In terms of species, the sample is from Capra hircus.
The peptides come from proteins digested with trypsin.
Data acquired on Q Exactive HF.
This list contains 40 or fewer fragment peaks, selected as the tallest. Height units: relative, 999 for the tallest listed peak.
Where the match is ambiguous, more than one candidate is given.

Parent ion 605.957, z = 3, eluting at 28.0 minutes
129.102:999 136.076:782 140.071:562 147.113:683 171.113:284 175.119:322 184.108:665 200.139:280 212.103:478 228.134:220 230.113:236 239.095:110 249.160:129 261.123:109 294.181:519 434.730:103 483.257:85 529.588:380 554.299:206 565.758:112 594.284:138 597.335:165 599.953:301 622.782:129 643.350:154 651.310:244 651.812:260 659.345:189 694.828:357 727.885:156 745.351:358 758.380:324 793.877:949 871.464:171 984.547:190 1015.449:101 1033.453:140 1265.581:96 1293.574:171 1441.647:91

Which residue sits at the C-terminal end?
K, lysine.

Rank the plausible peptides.
QTPTSPERDYSPYFK
Est. probability: 0.99

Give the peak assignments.
y1-H2O 129.10 | Imm-Y 136.08 | y1 147.11 | b2-H2O 212.10 | b2 230.11 | PY internal 261.12 | y2 294.18 | y13^3 529.59 | y4 554.30 | b6-H2O 594.28 | parent-H2O^3 599.95 | b11-H2O^2 622.78 | y10^2 651.31 | y10^2 isotope 651.81 | y11^2 694.83 | y12^2 745.35 | y13^2 793.88